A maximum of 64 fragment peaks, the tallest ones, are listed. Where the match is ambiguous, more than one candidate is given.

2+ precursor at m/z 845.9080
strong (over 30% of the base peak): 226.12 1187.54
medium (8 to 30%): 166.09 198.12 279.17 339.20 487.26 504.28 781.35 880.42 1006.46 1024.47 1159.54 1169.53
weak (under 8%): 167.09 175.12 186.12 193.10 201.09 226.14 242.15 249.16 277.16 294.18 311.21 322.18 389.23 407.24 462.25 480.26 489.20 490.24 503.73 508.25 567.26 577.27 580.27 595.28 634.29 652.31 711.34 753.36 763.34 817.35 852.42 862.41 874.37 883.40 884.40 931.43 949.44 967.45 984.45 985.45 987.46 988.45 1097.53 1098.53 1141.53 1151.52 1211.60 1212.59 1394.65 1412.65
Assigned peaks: 166.09 y1, 279.17 y2, 504.28 y4, 201.09 b2, 508.25 b5, 595.28 b6, 652.31 b7, 781.35 b8, 880.42 b9, 967.45 b10, 1024.47 b11, 1187.54 b12, 1412.65 b14, 487.26 y4-NH3, 490.24 b5-H2O, 577.27 b6-H2O, 634.29 b7-H2O, 763.34 b8-H2O, 862.41 b9-H2O, 949.44 b10-H2O, 1006.46 b11-H2O, 503.73 b11-H2O 2+, 1169.53 b12-H2O, 1394.65 b14-H2O, 480.26 a5, 753.36 a8, 852.42 a9, 1159.54 a12, 198.12 internal PQ-CO, 226.12 internal PQ, 242.15 internal QL, 339.20 internal PQL
Peptide: EALGHSGEVSGYPQLF, probability 99%
Elemental formula: C76H111N19O25
Monoisotopic mass: 1689.7999 Da
Error: +0.9 ppm
Share of listed intensity explained: 82%
Bond coverage: 11 of 15
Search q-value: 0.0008
Specificity: one end was not made by the enzyme
Residues whose order the peaks leave open: E1-A2, L3-H5, P13-Q14

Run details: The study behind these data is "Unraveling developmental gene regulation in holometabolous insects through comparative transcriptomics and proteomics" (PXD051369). The sample originates from Bombyx mori. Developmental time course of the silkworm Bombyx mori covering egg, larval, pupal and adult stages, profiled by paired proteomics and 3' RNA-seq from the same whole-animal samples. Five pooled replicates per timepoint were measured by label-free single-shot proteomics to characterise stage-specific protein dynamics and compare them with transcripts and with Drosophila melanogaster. Sample details: material: whole animal; time: egg, freshly laid (white); stage: egg. Enzymatic digestion was performed using trypsin. Measured on Orbitrap Exploris 480 (HCD).